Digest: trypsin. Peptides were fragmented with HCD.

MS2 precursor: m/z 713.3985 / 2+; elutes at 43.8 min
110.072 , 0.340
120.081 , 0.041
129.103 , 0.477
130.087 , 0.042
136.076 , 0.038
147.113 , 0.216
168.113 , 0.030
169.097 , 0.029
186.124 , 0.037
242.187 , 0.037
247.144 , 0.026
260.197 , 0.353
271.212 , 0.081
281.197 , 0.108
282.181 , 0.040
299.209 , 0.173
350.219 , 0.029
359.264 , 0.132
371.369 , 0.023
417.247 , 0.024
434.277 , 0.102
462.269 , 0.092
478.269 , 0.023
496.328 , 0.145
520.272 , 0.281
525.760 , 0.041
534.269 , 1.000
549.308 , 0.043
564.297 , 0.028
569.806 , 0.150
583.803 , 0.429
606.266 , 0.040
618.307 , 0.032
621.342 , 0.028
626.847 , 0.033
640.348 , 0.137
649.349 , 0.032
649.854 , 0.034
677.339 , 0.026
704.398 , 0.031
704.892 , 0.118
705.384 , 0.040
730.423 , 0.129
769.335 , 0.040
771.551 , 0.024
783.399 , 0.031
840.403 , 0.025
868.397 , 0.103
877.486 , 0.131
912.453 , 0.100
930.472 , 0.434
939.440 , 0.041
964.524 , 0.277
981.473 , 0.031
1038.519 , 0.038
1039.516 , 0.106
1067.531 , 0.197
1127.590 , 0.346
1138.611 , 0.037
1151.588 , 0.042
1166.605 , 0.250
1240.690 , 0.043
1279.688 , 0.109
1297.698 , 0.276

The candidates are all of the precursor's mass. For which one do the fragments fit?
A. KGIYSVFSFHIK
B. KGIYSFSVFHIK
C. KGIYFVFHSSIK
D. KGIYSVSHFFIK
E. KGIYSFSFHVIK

Answer: E
How many b and y ions match? 17 for A, 19 for B, 15 for C, 17 for D and 24 for E.

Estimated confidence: 0.99
Peak labels: immonium H 110.072, immonium F 120.081, y1-18 129.103, y1-17 130.087, immonium Y 136.076, y1 147.113, b2-18 168.113, b2-17 169.097, b2 186.124, y2-18 242.187, y2 260.197, a3 271.212, b3-18 281.197, b3-17 282.181, b3 299.209, internal-HVI 350.219, y3 359.264, a4 434.277, b4 462.269, y4 496.328, b9-17(2+) 525.760, b9(2+) 534.269, b5 549.308, y9(2+) 564.297, b10(2+) 583.803, b11(2+) 640.348, y11(2+) 649.349, y11(2+)+i 649.854, prec-18(2+) 704.398, prec-17(2+) 704.892, y6 730.423, b7 783.399, y7 877.486, b8-18 912.453, b8 930.472, y8 964.524, b9 1067.531, y9 1127.590, a10 1138.611, b10 1166.605, y10 1240.690, b11 1279.688, y11 1297.698